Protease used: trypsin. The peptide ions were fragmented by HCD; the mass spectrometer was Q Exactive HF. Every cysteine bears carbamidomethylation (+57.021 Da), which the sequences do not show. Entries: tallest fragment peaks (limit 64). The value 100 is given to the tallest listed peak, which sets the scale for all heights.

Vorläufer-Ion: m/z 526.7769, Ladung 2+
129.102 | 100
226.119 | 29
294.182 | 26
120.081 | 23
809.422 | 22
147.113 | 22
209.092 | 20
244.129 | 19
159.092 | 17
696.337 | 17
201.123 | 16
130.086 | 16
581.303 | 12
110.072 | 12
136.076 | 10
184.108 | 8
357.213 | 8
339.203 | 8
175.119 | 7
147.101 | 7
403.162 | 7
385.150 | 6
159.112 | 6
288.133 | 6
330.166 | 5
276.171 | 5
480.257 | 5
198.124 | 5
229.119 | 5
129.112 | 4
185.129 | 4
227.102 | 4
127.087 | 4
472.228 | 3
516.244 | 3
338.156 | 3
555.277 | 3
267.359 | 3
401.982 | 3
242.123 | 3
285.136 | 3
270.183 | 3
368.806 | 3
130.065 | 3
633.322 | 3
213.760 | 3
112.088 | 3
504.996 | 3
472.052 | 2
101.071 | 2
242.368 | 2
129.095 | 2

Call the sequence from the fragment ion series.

The precursor appears at m/z 526.7769 with charge 2+; its neutral mass is 1051.539 Da.

y ladder, starting at 19.018 for water plus a proton, read from the C-terminus:
y1 147.113: +128.095 = K
y2 294.182: +147.069 = F
y3 480.257: +186.075 = W
y4 581.303: +101.046 = T
y5 696.337: +115.034 = D
y6 809.422: +113.085 = L/I
Mass difference, last y ion to MH+: 243.12 = a gap that may be D + K, or R + S (this step gives no order)

b series, N-terminal end first, starting from the mass of a proton (1.007):
b2 244.129: +243.122 = a gap that may be D + K, or R + S (this step gives no order)
b3 357.213: +113.084 = L/I

The steps fix <243.122>LDTWFK, where a mass stands for residues that they leave open. L = Leu or Ile.

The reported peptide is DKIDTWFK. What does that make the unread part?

DK weighs 243.122, for the gap of 243.122.
Peptide mass: 1051.534 Da (calculated).

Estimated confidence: 0.99
Fragment matches:
mz,ion
147.113,y1
294.182,y2
480.257,y3
581.303,y4
696.337,y5
809.422,y6
244.129,b2
357.213,b3
129.102,y1-H2O
130.086,y1-NH3
276.171,y2-H2O
226.119,b2-H2O
227.102,b2-NH3
339.203,b3-H2O
555.277,b5-H2O
201.123,int(ID-CO)
229.119,int(ID)
288.133,int(TW)
330.166,int(IDT)
385.150,int(DTW-H2O)
403.162,int(DTW)
516.244,int(IDTW)
120.081,F immonium
159.092,W immonium